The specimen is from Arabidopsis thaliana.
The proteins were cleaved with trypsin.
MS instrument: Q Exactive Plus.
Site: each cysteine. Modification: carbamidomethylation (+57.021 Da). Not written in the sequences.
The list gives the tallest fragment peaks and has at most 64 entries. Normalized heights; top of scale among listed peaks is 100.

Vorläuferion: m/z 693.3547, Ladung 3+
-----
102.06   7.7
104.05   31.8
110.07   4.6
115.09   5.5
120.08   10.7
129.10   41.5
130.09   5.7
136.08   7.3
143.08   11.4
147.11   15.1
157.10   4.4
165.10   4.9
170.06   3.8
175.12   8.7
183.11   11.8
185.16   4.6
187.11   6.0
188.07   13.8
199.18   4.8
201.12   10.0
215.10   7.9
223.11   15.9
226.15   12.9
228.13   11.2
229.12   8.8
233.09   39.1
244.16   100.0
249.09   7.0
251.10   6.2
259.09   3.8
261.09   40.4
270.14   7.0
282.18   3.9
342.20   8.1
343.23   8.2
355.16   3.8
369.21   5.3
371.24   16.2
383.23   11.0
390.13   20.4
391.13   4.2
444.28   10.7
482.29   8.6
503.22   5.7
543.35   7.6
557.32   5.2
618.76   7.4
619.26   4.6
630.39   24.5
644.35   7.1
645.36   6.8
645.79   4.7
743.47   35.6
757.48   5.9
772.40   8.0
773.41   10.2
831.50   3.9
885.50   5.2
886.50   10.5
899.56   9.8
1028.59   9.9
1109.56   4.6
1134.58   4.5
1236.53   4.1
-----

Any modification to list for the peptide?
Yes - oxidation on M8.

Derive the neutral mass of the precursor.
Result 2077.042 Da; calc: (m/z − 1.00728) × 3.

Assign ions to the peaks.
102.06,immonium E
104.05,immonium M
129.10,y1-H2O+
130.09,y1-NH3+
147.11,y1+
157.10,int. GV
183.11,int. LS-H2O
187.11,int. SV
201.12,int. LS
226.15,y2-H2O+
233.09,a2+
244.16,y2+
259.09,int. EE
261.09,b2+
343.23,y3+
390.13,b3+
444.28,y4+
503.22,b4+
543.35,y5+
618.76,b11++
630.39,y6+
743.47,y7+
899.56,y9+
1236.53,b11+

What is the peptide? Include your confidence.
{"MEEIKASM[+15.9949]ENGVLSVTVPK": "firm"}

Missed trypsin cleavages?
The count is 1, after K5.

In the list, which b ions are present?
b2, b3, b4 and b11.